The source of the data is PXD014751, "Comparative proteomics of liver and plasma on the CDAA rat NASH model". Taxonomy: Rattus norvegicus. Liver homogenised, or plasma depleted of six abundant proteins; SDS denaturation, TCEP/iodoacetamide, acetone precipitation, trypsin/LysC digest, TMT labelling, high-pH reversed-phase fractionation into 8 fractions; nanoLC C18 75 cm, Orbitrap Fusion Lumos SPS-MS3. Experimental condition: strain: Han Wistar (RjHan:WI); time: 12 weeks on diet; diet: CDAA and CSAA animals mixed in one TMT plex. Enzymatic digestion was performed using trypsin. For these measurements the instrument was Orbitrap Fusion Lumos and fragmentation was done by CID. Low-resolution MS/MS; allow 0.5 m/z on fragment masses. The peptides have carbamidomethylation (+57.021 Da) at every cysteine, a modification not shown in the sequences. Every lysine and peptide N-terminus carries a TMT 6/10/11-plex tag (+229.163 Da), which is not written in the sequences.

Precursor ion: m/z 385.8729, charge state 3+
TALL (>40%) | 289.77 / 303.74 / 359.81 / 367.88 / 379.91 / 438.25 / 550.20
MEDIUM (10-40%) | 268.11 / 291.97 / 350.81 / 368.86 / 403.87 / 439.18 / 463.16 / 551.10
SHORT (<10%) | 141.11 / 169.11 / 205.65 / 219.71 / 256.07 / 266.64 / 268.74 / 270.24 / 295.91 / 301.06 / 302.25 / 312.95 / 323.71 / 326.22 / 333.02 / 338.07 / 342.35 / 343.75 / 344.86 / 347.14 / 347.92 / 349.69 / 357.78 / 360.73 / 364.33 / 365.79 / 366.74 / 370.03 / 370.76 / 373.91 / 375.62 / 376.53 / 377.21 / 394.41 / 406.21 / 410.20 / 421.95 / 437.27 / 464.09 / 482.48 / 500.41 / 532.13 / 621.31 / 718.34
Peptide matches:
1. AHPASGGSSR, probability 0.99
Mods: only the fixed ones; Calculated monoisotopic mass: 1154.5995 Da; Mass error: -2.3 ppm; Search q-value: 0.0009; Observed mass: 1154.597 Da; Stretches of unproven order: G7-R10
Fragment annotation:
268.11 b3²⁺
301.06 b1
303.74 b4²⁺
347.14 b5²⁺
350.81 y8-H2O²⁺
359.81 y8²⁺
375.62 b6²⁺
379.91 precursor-H2O³⁺
406.21 y4
410.20 a2
438.25 b2
439.18 b2 iso1
463.16 y5
464.09 y5 iso1
550.20 y6
551.10 y6 iso1
621.31 y7
718.34 y8